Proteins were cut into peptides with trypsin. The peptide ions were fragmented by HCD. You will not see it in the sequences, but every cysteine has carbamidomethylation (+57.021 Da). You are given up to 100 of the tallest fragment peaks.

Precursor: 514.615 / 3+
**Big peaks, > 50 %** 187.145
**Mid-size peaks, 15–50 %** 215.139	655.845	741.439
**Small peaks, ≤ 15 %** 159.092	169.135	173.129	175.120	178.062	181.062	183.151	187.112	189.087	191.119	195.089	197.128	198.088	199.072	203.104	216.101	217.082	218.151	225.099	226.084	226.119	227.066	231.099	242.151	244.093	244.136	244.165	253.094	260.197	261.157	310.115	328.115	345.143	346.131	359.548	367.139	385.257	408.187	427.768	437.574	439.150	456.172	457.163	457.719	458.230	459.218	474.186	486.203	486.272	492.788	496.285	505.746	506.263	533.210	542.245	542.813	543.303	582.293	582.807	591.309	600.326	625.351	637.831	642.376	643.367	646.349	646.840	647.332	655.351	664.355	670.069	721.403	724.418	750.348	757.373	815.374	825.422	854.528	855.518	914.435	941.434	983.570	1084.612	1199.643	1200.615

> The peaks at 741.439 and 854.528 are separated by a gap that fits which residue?
The spacing comes out at 113.089. That corresponds to leucine or isoleucine (L/I), residue mass 113.084.

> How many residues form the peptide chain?
The peptide is 13 residues long.

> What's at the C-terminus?
K, that is, lysine.

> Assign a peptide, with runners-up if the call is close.
TLQDTEIVRPQNK - confident, 99%

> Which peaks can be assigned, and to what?
* 187.145 = a2
* 189.087 = internal DT-CO
* 197.128 = b2-H2O
* 199.072 = internal DT-H2O
* 203.104 = internal TE-CO
* 215.139 = b2
* 216.101 = internal QD-CO
* 217.082 = internal DT
* 226.119 = internal PQ
* 231.099 = internal TE
* 242.151 = internal LQ
* 244.093 = internal QD
* 261.157 = y2
* 345.143 = internal QDT
* 427.768 = y7^2
* 458.230 = b4
* 474.186 = internal QDTE
* 486.272 = y4
* 542.245 = b5-NH3
* 542.813 = y9^2
* 600.326 = y10^2
* 625.351 = y5-NH3
* 642.376 = y5
* 655.351 = y11-H2O^2
* 655.845 = y11-NH3^2
* 664.355 = y11^2
* 724.418 = y6-NH3
* 741.439 = y6
* 854.528 = y7
* 983.570 = y8
* 1084.612 = y9
* 1199.643 = y10

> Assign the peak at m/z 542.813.
m/z 542.813 is labelled y9^2, which refers to the last 9 residues (TEIVRPQNK), charge 2+.

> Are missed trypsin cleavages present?
No missed sites.

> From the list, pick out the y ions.
y2, y4, y5, y6, y7, y8, y9, y10 and y11.